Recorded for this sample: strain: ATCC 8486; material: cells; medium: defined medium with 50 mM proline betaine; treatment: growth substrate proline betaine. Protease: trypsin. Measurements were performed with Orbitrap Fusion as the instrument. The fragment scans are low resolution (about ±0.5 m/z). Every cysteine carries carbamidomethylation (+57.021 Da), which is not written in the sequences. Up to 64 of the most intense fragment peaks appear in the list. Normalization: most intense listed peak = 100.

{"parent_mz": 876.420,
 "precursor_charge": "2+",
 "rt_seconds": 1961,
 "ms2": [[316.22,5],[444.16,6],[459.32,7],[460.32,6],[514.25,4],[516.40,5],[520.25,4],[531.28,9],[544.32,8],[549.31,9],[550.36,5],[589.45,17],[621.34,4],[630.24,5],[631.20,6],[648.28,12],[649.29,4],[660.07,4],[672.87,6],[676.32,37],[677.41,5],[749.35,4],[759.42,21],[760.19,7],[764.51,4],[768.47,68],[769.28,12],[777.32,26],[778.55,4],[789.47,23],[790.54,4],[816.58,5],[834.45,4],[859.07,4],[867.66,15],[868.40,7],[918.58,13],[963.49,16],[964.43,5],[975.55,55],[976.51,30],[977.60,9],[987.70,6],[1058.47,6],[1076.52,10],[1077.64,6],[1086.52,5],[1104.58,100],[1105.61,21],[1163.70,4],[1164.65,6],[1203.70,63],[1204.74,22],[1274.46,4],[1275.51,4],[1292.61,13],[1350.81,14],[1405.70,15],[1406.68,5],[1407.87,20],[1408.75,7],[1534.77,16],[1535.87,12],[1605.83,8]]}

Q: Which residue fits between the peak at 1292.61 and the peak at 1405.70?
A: The residue matching the gap of 113.09 is leucine or isoleucine (L/I), residue mass 113.08.

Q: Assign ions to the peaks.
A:
  1104.58 y10
  768.47 y14(2+)
  1203.70 y11
  975.55 y9
  676.32 y6
  976.51 y9 isotope
  777.32 b7
  789.47 y7
  1204.74 y11 isotope
  759.42 b7-H2O
  1105.61 y10 isotope
  1407.87 y13
  589.45 y5
  1534.77 b14
  963.49 b9
  1405.70 b13
  867.66 precursor-H2O(2+)
  1350.81 y12
  918.58 y8
  1292.61 b12
  648.28 b6
  1076.52 b10
  531.28 b5-H2O
  549.31 b5
  1605.83 b15
  1408.75 y13 isotope
  1077.64 b10 isotope
  1058.47 b10-H2O
  631.20 b6-NH3
  1086.52 y10-H2O
  677.41 y6 isotope
  630.24 b6-H2O
  964.43 b9 isotope
  1406.68 b13 isotope
  649.29 b6 isotope
  790.54 y7 isotope
  1163.70 b11
  749.35 a7
  834.45 b8

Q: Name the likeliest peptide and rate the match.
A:
1. SEQGFVEGEISELEAK: confident, 99%

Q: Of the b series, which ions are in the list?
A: b5, b6, b7, b8, b9, b10, b11, b12, b13, b14 and b15.